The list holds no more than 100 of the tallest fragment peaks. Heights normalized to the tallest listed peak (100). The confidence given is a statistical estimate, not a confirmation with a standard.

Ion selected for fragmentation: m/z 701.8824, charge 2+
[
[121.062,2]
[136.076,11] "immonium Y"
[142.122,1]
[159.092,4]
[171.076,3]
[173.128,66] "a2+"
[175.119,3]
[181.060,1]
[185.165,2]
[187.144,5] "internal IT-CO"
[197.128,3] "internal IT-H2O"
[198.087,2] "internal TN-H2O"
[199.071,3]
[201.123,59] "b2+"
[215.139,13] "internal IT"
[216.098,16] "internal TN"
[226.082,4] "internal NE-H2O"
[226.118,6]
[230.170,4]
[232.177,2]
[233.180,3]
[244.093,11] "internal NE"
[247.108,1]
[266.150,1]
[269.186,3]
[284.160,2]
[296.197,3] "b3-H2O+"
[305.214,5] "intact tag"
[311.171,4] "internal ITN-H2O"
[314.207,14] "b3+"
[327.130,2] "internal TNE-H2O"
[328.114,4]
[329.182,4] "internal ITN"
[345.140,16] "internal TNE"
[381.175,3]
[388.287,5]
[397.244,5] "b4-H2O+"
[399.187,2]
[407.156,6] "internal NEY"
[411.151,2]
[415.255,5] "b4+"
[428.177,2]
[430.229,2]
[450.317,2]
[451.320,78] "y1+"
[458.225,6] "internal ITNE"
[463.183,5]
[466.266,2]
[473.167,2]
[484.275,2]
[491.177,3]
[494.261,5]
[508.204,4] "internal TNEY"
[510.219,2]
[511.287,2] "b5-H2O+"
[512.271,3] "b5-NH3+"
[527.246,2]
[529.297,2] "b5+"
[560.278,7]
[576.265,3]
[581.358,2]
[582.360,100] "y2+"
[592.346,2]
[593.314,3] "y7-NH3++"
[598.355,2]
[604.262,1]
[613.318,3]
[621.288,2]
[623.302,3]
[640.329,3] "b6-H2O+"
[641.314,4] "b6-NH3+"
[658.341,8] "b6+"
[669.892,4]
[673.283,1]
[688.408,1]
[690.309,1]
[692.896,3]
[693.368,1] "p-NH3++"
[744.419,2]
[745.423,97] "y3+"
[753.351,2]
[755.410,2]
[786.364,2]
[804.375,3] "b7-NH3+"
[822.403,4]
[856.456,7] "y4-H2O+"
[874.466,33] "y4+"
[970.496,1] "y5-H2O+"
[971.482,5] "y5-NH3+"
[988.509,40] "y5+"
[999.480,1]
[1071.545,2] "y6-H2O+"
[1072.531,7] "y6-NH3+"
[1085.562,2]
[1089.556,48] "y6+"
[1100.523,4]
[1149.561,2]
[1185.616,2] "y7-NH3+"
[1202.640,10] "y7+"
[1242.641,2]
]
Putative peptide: TVITNEYMK(tmtpro) - confident
Modified residues: a TMTpro tag on K9
Calculated mass: 1401.7498 Da
Intensity explained: 84%
Backbone bonds with an ion: 7 of 8
Source protein: Phosphatidylinositol transfer protein alpha isoform (Pitpna, P53810)
Precursor neutral mass: 1401.750 Da

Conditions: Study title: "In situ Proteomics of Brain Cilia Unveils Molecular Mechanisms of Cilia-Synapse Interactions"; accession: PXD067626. The analysed material came from Mus musculus. Recorded for this sample: extract: streptavidin-enriched biotinylated proteins; fraction: fraction 3. The sample was digested using trypsin. How were the ions fragmented? By HCD.